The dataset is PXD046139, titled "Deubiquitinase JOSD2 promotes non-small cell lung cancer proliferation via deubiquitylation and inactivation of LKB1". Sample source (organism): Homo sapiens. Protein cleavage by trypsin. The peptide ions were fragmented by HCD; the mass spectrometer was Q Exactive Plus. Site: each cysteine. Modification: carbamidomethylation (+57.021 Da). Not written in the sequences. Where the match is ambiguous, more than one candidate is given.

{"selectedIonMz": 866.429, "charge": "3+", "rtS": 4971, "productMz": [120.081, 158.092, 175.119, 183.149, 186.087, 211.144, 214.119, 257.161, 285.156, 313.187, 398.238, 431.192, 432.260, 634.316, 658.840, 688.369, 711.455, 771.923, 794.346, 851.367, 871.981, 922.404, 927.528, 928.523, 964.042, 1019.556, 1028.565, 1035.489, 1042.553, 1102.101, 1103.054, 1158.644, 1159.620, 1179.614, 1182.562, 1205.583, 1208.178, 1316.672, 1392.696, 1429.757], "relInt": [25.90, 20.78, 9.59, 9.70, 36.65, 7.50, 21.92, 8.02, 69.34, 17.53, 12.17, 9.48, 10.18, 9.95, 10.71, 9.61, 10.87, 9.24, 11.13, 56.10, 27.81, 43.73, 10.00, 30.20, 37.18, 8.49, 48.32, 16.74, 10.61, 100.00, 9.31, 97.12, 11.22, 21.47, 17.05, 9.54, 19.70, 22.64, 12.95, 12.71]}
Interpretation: VNVIDFSPFGEPIFLAGCSDGSIR (99%)
PTMs: only the fixed ones; Chemical formula: C117H177N29O36S; Calculated monoisotopic mass: 2596.2632 Da; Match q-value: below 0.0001; Protein: Cytoplasmic dynein 2 intermediate chain 1 (DYNC2I1, Q8WVS4); Taxon: Homo sapiens
Ion assignments:
- imm F, 120.081
- y1-NH3, 158.092
- y1, 175.119
- b2, 214.119
- b3, 313.187
- internal PFGE, 431.192
- y4, 432.260
- y6, 634.316
- b6, 688.369
- y7, 794.346
- y8, 851.367
- y9, 922.404
- y10, 1035.489
- y11, 1182.562
- b11, 1205.583
- y13, 1392.696